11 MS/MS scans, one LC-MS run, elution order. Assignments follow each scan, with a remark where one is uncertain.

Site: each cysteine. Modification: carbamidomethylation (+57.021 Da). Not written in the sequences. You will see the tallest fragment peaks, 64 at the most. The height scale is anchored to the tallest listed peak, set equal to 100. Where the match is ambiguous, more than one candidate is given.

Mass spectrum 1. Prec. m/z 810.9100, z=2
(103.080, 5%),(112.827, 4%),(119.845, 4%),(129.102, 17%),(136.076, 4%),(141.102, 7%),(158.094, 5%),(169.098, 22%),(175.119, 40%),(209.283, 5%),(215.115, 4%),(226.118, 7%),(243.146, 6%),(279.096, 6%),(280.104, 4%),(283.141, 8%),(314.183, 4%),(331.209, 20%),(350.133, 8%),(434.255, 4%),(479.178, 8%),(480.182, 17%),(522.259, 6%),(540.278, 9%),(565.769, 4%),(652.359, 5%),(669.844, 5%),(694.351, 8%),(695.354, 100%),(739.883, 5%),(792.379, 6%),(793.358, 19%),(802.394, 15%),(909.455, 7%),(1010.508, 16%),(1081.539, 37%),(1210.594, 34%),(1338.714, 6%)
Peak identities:
y1 +R: 175.119
y3 +MK: 434.255
y5 +AF: 652.359
y7 +QE: 909.455
y8 +T: 1010.508
y9 +A: 1081.539
y10 +E: 1210.594
y11(2+) +K: 669.844
b2 +[Delta:H(2)C(2)]-AA: 169.098
b3 +N: 283.141
b5 +KE: 540.278
y1-17: 158.094
b7-18: 694.351
a2: 141.102
prec-17(2+): 802.394
internal NK: 243.146
internal ANK: 314.183
Peptide call: [Delta:H(2)C(2)]-AANKEATQEAFMKR
Confidence: fairly high, 85%
Modified residues: an acetaldehyde adduct on the N-terminus
Theoretical neutral mass: 1619.8090 Da
Bond coverage: 9 of 13

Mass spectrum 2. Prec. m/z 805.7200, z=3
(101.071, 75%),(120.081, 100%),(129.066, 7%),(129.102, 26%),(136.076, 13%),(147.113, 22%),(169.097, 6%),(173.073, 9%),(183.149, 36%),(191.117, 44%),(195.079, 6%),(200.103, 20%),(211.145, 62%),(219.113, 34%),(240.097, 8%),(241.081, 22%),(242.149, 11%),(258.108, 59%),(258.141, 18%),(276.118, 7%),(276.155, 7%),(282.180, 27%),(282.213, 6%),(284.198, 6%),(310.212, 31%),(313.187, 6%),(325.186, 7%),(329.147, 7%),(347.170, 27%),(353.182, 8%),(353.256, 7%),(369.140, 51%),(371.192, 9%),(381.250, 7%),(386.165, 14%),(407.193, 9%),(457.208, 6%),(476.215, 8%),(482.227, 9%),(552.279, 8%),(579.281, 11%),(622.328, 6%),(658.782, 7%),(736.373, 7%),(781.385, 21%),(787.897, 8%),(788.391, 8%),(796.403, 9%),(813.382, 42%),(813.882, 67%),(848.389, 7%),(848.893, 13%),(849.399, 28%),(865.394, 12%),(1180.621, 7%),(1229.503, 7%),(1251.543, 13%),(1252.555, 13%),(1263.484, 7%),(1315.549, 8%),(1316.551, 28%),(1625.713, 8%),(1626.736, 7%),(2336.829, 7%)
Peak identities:
y1 +K: 147.113
y2 +E: 276.155
y3 +M: 407.193
y5 +SK: 622.328
y10: 1229.503
y11 +S: 1316.551
y11(2+): 658.782
y14 +PLV: 1625.713
y14(2+): 813.382
y15(2+) +A: 848.893
b2 +FA: 219.113
b3 +Q: 347.170
b4 +E: 476.215
b7 +QIA: 788.391
y1-18: 129.102
y2-18: 258.141
y7-18: 848.389
a2: 191.117
internal IAP: 282.180
internal PLV: 310.212
internal QIA: 313.187
internal AQE: 329.147
internal EQI-18: 353.182
internal EQI: 371.192
internal APLV: 381.250
internal QEQ: 386.165
imm. Q: 101.071
imm. F: 120.081
y14(2+) iso1: 813.882
y15(2+) iso1: 849.399
Peptide call: FAQEQIAPLVSTM[Oxidation]DEN[Deamidated]SKMEK isolated at M+2
Confidence: fairly high, 90%
Modified residues: oxidation on M13 and deamidation on N16
Theoretical neutral mass: 2412.1189 Da
Bond coverage: 11 of 20

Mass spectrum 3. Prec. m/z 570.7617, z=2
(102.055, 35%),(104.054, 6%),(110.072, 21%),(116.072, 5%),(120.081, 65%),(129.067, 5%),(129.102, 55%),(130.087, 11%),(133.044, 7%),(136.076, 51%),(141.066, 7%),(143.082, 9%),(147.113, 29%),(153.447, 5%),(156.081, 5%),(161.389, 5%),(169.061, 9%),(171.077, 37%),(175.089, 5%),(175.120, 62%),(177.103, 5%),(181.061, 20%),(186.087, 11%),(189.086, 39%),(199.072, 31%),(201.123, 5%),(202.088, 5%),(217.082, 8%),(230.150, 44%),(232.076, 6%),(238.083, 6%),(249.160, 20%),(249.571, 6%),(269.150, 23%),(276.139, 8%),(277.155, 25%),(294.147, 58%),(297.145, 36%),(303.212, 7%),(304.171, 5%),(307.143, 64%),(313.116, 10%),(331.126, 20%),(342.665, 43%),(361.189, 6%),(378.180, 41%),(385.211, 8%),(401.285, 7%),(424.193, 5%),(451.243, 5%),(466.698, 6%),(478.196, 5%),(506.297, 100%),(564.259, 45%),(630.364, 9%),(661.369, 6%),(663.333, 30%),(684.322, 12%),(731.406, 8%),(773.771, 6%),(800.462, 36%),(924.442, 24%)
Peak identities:
y1 +K: 147.113
y2 +C: 307.143
y3 +A: 378.180
y4 +W: 564.259
y5 +V: 663.333
y8 +GGF: 924.442
b2 +[Acetyl]-SS: 217.082
b4 +GG: 331.126
b5 +F: 478.196
y1-18: 129.102
y1-17: 130.087
b2-18: 199.072
b4-18: 313.116
a1: 102.055
a2: 189.086
internal GGFV: 361.189
imm. F: 120.081
imm. C(cam): 133.044
Peptide call: [Acetyl]-SSGGFVWACK
Confidence: fairly high, 85%
Modified residues: acetylation on the N-terminus
Theoretical neutral mass: 1139.5070 Da
Bond coverage: 7 of 9

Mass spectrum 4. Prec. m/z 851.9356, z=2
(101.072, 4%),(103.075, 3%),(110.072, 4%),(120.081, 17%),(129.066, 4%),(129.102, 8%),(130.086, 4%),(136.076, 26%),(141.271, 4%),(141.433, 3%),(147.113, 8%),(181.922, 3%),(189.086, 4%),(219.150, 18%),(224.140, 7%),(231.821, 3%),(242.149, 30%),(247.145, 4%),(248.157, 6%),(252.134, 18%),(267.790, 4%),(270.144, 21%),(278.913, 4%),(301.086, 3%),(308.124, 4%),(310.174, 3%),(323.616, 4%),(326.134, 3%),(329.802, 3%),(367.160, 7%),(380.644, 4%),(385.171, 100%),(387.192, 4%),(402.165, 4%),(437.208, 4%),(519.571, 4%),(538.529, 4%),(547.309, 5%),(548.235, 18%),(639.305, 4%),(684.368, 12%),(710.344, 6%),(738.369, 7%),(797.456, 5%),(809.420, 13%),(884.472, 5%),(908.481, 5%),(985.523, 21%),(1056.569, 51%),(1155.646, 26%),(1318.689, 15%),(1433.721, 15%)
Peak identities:
y1 +K: 147.113
y2 +T: 248.157
y5 +EAV: 547.309
y6 +H: 684.368
y7 +I: 797.456
y8 +S: 884.472
y9 +T: 985.523
y10 +A: 1056.569
y11 +V: 1155.646
y12 +Y: 1318.689
y13 +D: 1433.721
b2 +[Acetyl]-NL: 270.144
b3 +D: 385.171
b4 +Y: 548.235
y1-18: 129.102
y1-17: 130.086
b2-18: 252.134
b3-18: 367.160
a1: 129.066
a2: 242.149
internal TS: 189.086
imm. H: 110.072
imm. Y: 136.076
Peptide call: [Acetyl]-NLDYVATSIHEAVTK
Confidence: fairly high, 85%
Modified residues: acetylation on the N-terminus
Theoretical neutral mass: 1701.8574 Da
Bond coverage: 11 of 14

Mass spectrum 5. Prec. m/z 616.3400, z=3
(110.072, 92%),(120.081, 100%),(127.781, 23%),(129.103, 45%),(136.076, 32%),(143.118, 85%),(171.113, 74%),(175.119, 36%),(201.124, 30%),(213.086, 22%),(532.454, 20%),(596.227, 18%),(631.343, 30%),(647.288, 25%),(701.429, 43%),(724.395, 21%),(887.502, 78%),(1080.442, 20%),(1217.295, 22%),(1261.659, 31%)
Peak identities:
y1 +R: 175.119
y6: 701.429
y7 +W: 887.502
y10 +TCI: 1261.659
y10(2+): 631.343
y12(2+) +SV: 724.395
b2 +VA: 171.113
a2: 143.118
internal VT: 201.124
Peptide call: VALDSVTCIWGIKVER isolated at M+1
Confidence: fairly high, 90%
Modified residues: only the fixed ones
Theoretical neutral mass: 1844.9819 Da
Bond coverage: 6 of 15

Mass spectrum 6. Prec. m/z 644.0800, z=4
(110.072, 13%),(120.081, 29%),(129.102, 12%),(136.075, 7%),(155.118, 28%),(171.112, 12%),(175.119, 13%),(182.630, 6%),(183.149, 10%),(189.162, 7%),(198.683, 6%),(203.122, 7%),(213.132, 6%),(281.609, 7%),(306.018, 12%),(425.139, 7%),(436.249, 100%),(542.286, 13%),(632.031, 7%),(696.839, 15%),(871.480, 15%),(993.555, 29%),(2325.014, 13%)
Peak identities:
y1 +R: 175.119
y7: 871.480
y7(2+): 436.249
y9(2+) +PD: 542.286
y12(2+) +GHD: 696.839
a2: 171.112
internal DGHD: 425.139
imm. H: 110.072
Peptide call: TPLAVELEVLDGHDPDPGRLLCR isolated at M+1
Confidence: low, 60%

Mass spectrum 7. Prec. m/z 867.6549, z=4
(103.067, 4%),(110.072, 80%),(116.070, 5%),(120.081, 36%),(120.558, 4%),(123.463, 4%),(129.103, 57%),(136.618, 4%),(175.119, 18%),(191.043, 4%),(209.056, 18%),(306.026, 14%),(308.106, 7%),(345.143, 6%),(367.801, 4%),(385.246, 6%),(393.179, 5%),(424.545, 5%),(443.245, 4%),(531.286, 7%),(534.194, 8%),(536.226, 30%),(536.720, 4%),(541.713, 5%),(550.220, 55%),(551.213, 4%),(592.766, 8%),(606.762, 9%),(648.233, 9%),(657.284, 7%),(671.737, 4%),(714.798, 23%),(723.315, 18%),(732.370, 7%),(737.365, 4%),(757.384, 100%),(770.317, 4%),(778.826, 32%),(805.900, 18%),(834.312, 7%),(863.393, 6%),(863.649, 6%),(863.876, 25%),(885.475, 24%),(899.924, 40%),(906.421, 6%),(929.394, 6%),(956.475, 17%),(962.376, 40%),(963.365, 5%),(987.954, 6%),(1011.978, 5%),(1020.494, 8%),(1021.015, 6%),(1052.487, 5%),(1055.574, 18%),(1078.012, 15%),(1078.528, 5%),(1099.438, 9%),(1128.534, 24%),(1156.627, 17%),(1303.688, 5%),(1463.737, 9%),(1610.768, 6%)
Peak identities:
y1 +R: 175.119
y4 +QVE: 531.286
y6 +PE: 757.384
y7 +K: 885.475
y7(2+): 443.245
y9 +GL: 1055.574
y10 +T: 1156.627
y11 +F: 1303.688
y12 +C: 1463.737
y12(2+): 732.370
y13 +F: 1610.768
y13(2+): 805.900
y15(2+) +GM: 899.924
y16(2+) +I: 956.475
y17(2+) +Q: 1020.494
y18(2+) +D: 1078.012
y19(2+) +T: 1128.534
b2 +E[Cation:Na]G: 209.056
b5 +STH: 534.194
b6 +N: 648.233
b7 +W: 834.312
b8 +Q: 962.376
b9 +H: 1099.438
b9(2+): 550.220
b10(2+) +I: 606.762
b11(2+) +T: 657.284
b12(2+) +D: 714.798
b13(2+) +Q: 778.826
b15(2+) +IG: 863.876
b16(2+) +M: 929.394
y17-17(2+): 1011.978
b2-18: 191.043
b9-17(2+): 541.713
b13-17(2+): 770.317
prec-17(4+): 863.393
internal FC: 308.106
imm. H: 110.072
imm. F: 120.081
prec-17(4+) iso1: 863.649
Peptide call: EGSTHNWQHITDQIGMFCFTGLKPEQVER with a sodium ion in place of a proton (+21.982 Da); the site is not settled
Confidence: fairly high, 90%

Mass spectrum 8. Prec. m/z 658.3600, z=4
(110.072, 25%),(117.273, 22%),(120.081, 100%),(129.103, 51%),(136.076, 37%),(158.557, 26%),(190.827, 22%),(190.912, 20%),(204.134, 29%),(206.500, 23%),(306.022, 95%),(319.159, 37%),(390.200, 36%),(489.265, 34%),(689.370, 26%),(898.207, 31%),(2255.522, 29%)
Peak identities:
y2 +GK: 204.134
y3 +N[Deamidated]: 319.159
y4 +A: 390.200
y5 +V: 489.265
y7 +SI: 689.370
y1-18: 129.103
imm. F: 120.081
Peptide call: FPALTQEQKKELSEIAQSIVAN[Deamidated]GK
Confidence: low, 60%

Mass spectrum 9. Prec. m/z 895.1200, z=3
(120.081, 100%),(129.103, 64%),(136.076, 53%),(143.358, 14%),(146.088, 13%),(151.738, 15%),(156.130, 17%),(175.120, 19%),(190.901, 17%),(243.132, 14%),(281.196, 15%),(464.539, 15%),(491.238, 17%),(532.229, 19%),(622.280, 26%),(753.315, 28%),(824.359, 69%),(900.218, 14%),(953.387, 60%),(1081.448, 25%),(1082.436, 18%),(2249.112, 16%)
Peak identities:
y1 +R: 175.120
y4 +NMA: 491.238
y5 +M: 622.280
y6 +M: 753.315
y7 +A: 824.359
y8 +E: 953.387
y9 +Q: 1081.448
y9-18(2+): 532.229
internal EL: 243.132
imm. Y: 136.076
Peptide call: IKLVVTQEDVELAYQEAMMNMAR isolated at M+1
Confidence: fairly high, 85%
Modified residues: none
Theoretical neutral mass: 2681.3227 Da
Bond coverage: 7 of 22

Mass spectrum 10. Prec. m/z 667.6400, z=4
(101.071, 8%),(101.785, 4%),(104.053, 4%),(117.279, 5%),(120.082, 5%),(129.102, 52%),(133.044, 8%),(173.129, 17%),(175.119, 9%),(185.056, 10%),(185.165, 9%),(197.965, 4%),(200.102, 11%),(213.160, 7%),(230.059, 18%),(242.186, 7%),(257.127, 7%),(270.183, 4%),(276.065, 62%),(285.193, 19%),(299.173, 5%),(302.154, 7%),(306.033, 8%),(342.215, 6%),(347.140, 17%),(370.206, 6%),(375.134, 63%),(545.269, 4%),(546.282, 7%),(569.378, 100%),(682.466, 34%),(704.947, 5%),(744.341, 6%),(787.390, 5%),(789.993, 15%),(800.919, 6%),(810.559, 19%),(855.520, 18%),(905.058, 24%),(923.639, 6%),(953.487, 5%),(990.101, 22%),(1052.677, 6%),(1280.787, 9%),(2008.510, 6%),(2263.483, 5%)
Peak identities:
y1 +R: 175.119
y5: 569.378
y5(2+): 285.193
y6 +I: 682.466
y7 +K: 810.559
y8 +I: 923.639
y9 +E: 1052.677
y11 +DL: 1280.787
y12(2+) +K: 704.947
y14(2+) +AV: 789.993
y15(2+) +M: 855.520
y16(2+) +V: 905.058
y18(2+) +GI: 990.101
b2 +CD: 276.065
b3 +V: 375.134
b7: 744.341
a1: 133.044
a3: 347.140
internal VI-28: 185.165
internal AQ: 200.102
internal VI: 213.160
internal IK: 242.186
internal AQG: 257.127
internal GIV: 270.183
internal QGI: 299.173
internal VMA: 302.154
internal IAQG: 370.206
imm. Q: 101.071
imm. M: 104.053
Peptide call: CDVIAQGIVMAVKDLEIKIPVVVR isolated at M+2
Confidence: high, 99%
Modified residues: only the fixed ones
Theoretical neutral mass: 2664.5071 Da
Bond coverage: 15 of 23

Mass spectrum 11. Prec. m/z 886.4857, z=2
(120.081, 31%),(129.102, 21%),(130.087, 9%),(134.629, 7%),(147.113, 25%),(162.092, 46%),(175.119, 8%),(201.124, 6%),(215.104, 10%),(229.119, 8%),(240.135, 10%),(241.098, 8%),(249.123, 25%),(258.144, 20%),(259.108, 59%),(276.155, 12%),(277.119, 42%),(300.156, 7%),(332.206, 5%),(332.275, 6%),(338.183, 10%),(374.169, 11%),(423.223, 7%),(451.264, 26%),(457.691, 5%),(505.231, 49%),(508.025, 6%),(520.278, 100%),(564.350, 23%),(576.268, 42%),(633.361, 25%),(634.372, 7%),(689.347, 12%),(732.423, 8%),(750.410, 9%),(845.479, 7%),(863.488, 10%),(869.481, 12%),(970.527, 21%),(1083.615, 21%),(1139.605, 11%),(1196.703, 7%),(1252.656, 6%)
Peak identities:
y1 +K: 147.113
y2 +E: 276.155
y3 +F: 423.223
y4 +P: 520.278
y5 +L: 633.361
y6 +V: 732.423
y7 +H: 869.481
y8 +T: 970.527
y9 +I: 1083.615
y10 +L: 1196.703
y11(2+) +A: 634.372
b2 +[Acetyl]-FS: 277.119
b4 +LD: 505.231
b5 +A: 576.268
b6 +L: 689.347
b10: 1139.605
y1-18: 129.102
y1-17: 130.087
y2-18: 258.144
b2-18: 259.108
a1: 162.092
a2: 249.123
internal SL: 201.124
internal LD: 229.119
internal LDA: 300.156
internal THV: 338.183
internal PFE: 374.169
internal ITHV: 451.264
imm. F: 120.081
Peptide call: [Acetyl]-FSLDALITHVLPFEK
Confidence: fairly high, 90%
Modified residues: acetylation on the N-terminus
Theoretical neutral mass: 1770.9556 Da
Bond coverage: 12 of 14

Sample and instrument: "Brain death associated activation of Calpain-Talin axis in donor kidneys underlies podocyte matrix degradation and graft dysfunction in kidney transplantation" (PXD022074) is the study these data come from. The sample derives from Homo sapiens. Conditions of this sample: run type: fraction series; material: kidney cortex biopsy, pooled; fraction: gel slice 15. Digestion: trypsin. What were the spectra measured on? Q Exactive HF.